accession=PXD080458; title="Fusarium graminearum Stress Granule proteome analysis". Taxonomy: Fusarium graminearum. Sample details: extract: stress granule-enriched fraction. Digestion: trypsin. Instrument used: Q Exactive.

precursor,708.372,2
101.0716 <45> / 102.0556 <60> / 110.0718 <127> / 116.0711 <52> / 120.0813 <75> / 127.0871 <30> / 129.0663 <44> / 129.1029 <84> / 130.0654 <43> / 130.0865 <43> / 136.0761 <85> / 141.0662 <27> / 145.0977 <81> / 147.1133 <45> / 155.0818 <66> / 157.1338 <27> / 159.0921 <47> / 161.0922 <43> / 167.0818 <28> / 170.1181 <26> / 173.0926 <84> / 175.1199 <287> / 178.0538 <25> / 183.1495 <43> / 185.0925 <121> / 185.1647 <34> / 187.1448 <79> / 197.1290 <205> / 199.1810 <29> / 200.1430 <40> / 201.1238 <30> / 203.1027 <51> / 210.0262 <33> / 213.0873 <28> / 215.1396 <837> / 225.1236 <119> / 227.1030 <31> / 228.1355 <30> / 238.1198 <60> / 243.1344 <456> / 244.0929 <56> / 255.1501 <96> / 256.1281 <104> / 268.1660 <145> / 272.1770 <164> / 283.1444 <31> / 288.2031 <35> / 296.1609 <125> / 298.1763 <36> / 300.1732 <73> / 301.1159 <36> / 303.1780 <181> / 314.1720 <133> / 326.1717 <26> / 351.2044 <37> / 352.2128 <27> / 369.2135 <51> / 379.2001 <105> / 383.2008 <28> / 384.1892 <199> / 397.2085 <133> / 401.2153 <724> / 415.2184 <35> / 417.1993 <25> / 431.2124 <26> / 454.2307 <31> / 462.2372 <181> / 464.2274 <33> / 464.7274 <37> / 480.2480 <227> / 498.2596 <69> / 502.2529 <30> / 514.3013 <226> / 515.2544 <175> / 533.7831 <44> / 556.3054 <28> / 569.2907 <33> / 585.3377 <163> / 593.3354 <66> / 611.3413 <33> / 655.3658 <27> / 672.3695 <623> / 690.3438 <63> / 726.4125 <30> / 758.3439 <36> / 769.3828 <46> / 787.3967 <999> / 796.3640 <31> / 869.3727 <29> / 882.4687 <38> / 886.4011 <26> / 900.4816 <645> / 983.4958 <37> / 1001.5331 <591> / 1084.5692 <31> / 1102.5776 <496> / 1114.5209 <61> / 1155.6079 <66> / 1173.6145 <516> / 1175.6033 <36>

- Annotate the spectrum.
  y1: 175.1199
y3: 401.2153
y4: 514.3013
y5: 585.3377
y6: 672.3695
y7: 787.3967
y8: 900.4816
y9: 1001.5331
y10: 1102.5776
y11: 1173.6145
b2: 243.1344
b3: 314.1720
b4: 415.2184
y3-H2O: 383.2008
y3-NH3: 384.1892
y7-H2O: 769.3828
y8-H2O: 882.4687
y10-H2O: 1084.5692
y11-H2O: 1155.6079
b2-H2O: 225.1236
b3-H2O: 296.1609
b4-H2O: 397.2085
b5-H2O: 498.2596
b6-H2O: 611.3413
a1: 102.0556
a2: 215.1396
internal AT-CO: 145.0977
internal AT-H2O: 155.0818
internal AT: 173.0926
internal TT-H2O: 185.0925
internal TT: 203.1027
internal PE: 227.1030
internal SALP: 369.2135
internal TLDS: 417.1993
internal TTLD: 431.2124

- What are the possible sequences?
  ELATTLDSALPER
Estimated confidence: 0.99
Close rivals: nothing close